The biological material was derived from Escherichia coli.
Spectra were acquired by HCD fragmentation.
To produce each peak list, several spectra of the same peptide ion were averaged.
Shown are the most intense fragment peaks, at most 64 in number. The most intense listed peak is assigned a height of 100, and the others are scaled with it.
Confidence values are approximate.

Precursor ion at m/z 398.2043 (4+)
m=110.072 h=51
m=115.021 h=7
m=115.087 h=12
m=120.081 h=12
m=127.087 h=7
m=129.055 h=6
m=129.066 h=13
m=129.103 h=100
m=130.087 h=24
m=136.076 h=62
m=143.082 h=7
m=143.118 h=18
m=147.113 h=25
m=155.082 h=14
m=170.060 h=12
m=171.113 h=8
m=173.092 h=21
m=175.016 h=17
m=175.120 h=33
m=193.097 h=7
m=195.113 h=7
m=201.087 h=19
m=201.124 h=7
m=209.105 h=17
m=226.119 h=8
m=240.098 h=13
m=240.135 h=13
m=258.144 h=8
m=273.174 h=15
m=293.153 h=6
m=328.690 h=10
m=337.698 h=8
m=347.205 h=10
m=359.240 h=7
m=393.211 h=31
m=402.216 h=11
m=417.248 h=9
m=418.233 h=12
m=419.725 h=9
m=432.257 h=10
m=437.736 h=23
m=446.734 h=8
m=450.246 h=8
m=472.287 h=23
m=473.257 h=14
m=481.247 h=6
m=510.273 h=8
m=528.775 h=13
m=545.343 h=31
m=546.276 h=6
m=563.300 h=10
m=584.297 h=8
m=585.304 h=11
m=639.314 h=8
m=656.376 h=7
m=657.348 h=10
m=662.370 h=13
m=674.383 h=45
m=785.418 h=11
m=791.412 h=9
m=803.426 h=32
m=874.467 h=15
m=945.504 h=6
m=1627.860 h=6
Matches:
* MKEQQAAEELREK (99%)
Protein: Tol-Pal system protein TolA (tolA, P19934)
Position in protein: 83-95
Protein's organism: Escherichia coli
Order not fixed by the main ion series: M1-Q5, R11-E12
Peak annotations:
129.103 y1-H2O
130.087 y1-NH3
147.113 y1
258.144 y2-H2O
273.174 y4 2+
328.690 y5-H2O 2+
337.698 y5 2+
393.211 y6-H2O 2+
402.216 y6 2+
432.257 y3
437.736 y7 2+
473.257 y8 2+
528.775 y9-NH3 2+
545.343 y4
656.376 y5-H2O
674.383 y5
785.418 y6-H2O
803.426 y6
874.467 y7
945.504 y8